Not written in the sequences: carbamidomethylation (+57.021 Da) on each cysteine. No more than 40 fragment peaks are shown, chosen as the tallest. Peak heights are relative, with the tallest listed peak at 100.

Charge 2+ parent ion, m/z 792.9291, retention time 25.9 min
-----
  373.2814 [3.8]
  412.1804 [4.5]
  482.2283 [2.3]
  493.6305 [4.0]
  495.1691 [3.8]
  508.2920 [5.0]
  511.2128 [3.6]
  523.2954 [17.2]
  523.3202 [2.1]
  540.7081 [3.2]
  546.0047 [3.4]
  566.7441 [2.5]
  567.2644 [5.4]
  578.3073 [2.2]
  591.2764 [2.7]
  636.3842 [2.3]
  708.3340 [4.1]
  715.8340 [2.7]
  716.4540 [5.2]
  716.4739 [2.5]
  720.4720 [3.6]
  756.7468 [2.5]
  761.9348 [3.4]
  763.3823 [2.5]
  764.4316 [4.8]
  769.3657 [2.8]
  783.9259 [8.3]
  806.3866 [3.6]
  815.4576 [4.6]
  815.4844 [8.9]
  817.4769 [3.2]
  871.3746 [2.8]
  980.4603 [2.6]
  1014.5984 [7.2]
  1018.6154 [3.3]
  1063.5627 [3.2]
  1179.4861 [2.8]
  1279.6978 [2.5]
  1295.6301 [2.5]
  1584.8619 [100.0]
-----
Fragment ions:
y5 523.2954
p-H2O++ 783.9259
y9 1014.5984
y7 764.4316
b7 708.3340
y6 636.3842
b5-H2O 482.2283
Plausible peptides:
#1 AAQTQAHIQIPPGPR: 0.90
Modified residues: none | Theoretical neutral mass: 1583.8532 Da | Matched intensity: 18% | Backbone bonds with an ion: 5 of 14 | Source protein: Energy-dependent translational throttle protein EttA (ettA, A0A0H3CA59) | Species: Caulobacter vibrioides

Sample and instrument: Biological source: Caulobacter vibrioides NA1000. The sample was digested using trypsin. Spectrometer: timsTOF Pro.